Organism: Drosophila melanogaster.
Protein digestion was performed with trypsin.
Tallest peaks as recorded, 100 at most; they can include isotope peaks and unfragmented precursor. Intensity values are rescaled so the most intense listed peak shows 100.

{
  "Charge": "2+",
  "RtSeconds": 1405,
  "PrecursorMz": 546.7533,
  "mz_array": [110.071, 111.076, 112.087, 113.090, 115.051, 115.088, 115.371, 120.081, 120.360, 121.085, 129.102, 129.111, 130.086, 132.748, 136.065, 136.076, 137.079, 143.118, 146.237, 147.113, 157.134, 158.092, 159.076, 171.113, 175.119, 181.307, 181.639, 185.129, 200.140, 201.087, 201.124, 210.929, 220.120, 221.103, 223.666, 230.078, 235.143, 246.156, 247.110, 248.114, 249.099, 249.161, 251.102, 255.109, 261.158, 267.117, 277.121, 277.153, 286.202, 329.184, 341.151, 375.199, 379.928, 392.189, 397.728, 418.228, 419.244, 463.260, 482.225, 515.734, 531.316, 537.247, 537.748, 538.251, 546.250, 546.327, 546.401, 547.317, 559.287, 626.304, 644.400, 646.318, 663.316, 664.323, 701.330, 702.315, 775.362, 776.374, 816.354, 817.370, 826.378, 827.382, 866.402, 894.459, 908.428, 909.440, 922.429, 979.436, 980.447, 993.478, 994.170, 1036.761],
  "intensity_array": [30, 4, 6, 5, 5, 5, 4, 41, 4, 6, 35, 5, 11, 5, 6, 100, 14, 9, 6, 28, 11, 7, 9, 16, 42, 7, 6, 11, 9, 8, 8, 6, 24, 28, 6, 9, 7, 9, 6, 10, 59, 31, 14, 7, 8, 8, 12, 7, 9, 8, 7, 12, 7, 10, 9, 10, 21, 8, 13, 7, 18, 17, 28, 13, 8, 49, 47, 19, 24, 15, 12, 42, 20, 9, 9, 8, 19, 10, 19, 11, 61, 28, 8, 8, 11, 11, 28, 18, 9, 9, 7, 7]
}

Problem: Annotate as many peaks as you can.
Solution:
y1-H2O: 129.102
y1-NH3: 130.086
imm. Y: 136.076
imm. Y 13C: 137.079
y1: 147.113
a2: 249.161
y2: 261.158
b2: 277.153
y3: 375.199
b3: 392.189
prec-H2O^2+: 537.748
prec-H2O^2+ 13C: 538.251
y5: 701.330
y6: 816.354
y7: 979.436
y7 13C: 980.447

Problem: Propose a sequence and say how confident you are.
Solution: LYDYYNNK (95%)

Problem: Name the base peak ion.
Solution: That peak, m/z 136.076, is imm. Y: the immonium ion of tyrosine.

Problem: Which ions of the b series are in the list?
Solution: b2 and b3.

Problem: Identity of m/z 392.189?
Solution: The ion b3 accounts for m/z 392.189: the first 3 residues (LYD), charge 1+.

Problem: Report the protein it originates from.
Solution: Myb-binding protein 1A (Mybbp1A, Q9W5E4), residues 465 to 472; the same sequence is also encoded elsewhere (other genes: 1).